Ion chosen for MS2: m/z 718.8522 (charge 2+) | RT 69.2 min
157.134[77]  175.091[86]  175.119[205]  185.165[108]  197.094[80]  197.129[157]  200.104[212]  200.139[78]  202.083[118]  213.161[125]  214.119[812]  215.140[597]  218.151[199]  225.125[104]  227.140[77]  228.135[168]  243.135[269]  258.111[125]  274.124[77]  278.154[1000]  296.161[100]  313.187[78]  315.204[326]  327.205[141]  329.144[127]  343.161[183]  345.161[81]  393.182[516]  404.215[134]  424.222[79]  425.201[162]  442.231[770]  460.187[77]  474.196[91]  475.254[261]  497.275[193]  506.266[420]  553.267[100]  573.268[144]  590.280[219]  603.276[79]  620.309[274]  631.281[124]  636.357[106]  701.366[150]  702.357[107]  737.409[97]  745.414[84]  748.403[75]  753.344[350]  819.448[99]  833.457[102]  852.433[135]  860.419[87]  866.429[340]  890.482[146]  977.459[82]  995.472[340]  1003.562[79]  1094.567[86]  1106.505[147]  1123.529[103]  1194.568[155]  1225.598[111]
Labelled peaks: y2+ +AK 218.15, y4+ +GE 404.22, y5+ +A 475.25, y6+ +D 590.28, y7+ +Y 753.34, y8+ +L 866.43, y9+ +E 995.47, y10+ +Q 1123.53, y11+ +A 1194.57, b2+ +EL 243.14, b4+ +AQ 442.23, y2-H2O+ 200.14, y9-H2O+ 977.46, y10-NH3+ 1106.51, b2-H2O+ 225.13, b3-H2O+ 296.16, b4-H2O+ 424.22, b4-NH3+ 425.20, b5-H2O+ 553.27, a2+ 215.14, internal AGE 258.11, internal LAQ 313.19, internal AQE 329.14
Sequences that fit:
* ELAQELYDAGEAK, 99%
PTMs: none
Chemical formula: C62H97N15O24
Theoretical neutral mass: 1435.6831 Da
Cleavages seen: 9 of 12

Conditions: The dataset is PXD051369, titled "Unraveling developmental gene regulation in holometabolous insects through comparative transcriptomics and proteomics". Sample from Bombyx mori. Sample conditions: material: whole animal; time: pupa, day 3 post-pupation; stage: pupa. Digestion protease: trypsin. These are HCD spectra acquired on Orbitrap Exploris 480.